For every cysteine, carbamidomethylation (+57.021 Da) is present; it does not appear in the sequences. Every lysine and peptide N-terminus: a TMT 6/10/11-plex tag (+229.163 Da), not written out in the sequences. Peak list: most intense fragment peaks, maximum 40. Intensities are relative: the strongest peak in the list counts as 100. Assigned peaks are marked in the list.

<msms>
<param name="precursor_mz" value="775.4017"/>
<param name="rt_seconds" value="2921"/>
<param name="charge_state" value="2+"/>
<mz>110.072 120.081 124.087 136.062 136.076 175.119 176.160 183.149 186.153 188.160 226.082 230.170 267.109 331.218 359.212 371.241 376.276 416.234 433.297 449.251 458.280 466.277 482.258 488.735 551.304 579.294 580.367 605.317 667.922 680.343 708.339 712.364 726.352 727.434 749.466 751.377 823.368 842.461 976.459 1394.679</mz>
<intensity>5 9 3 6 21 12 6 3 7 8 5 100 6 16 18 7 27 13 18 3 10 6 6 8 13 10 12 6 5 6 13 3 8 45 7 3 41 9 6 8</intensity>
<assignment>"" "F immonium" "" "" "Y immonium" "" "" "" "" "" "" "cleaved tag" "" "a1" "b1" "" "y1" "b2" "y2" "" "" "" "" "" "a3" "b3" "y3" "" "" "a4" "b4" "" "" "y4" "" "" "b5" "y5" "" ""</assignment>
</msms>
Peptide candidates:
1) EGYEN[Deamidated]FFGK, 99%
Modified residues: deamidation on N5
Theoretical neutral mass: 1548.7866 Da
Error: +1.4 ppm
Intensity explained: 72%
Bond coverage: 8 of 8
Order not fixed by the main ion series: none

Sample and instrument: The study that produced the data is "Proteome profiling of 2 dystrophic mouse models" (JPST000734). Species sampled: Mus musculus. Experimental condition: strain: C57BL/6 background; material: tibialis anterior muscle; health: mixed: healthy and Duchenne muscular dystrophy models; time: 80 weeks of age; multiplexed genotypes: wild type, mdx, mdx52 (3 mice each); fraction: IEF fraction 15. For digestion, trypsin was used. Note that the data were acquired on Q Exactive with HCD fragmentation.